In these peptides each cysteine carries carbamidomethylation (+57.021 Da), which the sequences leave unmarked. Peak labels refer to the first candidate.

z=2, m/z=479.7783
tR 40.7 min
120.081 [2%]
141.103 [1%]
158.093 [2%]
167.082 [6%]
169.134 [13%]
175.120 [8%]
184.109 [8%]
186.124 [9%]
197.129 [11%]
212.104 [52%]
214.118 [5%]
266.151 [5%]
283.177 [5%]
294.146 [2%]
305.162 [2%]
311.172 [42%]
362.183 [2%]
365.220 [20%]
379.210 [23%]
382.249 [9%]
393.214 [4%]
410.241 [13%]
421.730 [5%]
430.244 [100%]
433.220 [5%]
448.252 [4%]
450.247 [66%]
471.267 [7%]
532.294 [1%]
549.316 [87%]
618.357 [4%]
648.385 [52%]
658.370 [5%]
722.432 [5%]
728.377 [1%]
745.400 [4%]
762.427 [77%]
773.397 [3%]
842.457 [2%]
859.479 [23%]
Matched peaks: 120.081 (imm(F)), 158.093 (y1-NH3), 169.134 (a2), 175.120 (y1), 184.109 (internal PN-CO), 186.124 (internal NV-CO), 197.129 (b2), 212.104 (internal PN), 214.118 (internal NV), 283.177 (a3), 294.146 (b3-NH3), 305.162 (y2-NH3), 311.172 (b3), 362.183 (y3-NH3), 379.210 (y3), 382.249 (a4), 393.214 (b4-NH3), 410.241 (b4), 421.730 (y8-NH3²⁺), 430.244 (y8²⁺), 433.220 (y4-NH3), 450.247 (y4), 471.267 (parent-NH3²⁺), 532.294 (y5-NH3), 549.316 (y5), 648.385 (y6), 745.400 (y7-NH3), 762.427 (y7), 842.457 (y8-NH3), 859.479 (y8)
Match: VPNVVAGFR
Confidence in the match: 0.99
PTMs: none
Calculated monoisotopic mass: 957.5396 Da
Order not shown by the fragments: G7-F8

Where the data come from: Material from Homo sapiens was analysed. Fragmentation technique: HCD.